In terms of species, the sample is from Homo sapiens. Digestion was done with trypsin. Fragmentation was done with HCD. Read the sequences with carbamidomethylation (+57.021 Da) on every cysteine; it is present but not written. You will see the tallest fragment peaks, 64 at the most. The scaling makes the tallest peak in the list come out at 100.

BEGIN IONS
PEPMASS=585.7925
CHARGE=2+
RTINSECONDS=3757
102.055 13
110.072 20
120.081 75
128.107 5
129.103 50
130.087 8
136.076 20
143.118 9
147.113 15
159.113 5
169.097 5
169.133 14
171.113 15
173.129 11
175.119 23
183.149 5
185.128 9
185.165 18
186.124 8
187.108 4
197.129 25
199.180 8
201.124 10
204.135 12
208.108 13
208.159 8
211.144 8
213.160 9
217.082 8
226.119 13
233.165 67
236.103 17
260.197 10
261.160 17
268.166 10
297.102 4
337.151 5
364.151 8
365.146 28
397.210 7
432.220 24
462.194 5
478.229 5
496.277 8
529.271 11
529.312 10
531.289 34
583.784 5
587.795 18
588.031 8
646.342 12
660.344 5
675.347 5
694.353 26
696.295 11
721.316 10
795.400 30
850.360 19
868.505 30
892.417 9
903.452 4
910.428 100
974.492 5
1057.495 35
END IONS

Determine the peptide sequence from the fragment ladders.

The precursor m/z of 585.7925 at charge 2+ translates to a neutral mass of 1169.570 Da.

y-ion series, C-terminus onward, starting at 19.018 (water plus a proton):
y1 175.119: +156.101 = R
y? 432.220: +257.101 = a gap (could be A + W, or C(+57.02) + P, or E + Q, in either order)
y? 531.289: +99.069 = V
y? 694.353: +163.064 = Y
y? 795.400: +101.047 = T
y? 910.428: +115.028 = D
y? 1057.495: +147.067 = F
Gap from the last y ion to MH+: 113.08 = L/I

Combined: LFDTYV<gap 257.101>R. These steps give only the mass of each gap. Read L as L or I.

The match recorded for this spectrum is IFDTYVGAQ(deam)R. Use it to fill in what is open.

Gap 257.101 -> GAQ(deam) (257.101)
Peptide mass: 1169.572 Da (calculated).

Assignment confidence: 0.90
Interpreted peaks:
- 120.081: Imm-F
- 136.076: Imm-Y
- 175.119: y1
- 217.082: internal DT
- 233.165: a2
- 261.160: b2
- 364.151: internal FDT
- 432.220: y4
- 531.289: y5
- 694.353: y6
- 795.400: y7
- 892.417: y8-H2O
- 910.428: y8
- 1057.495: y9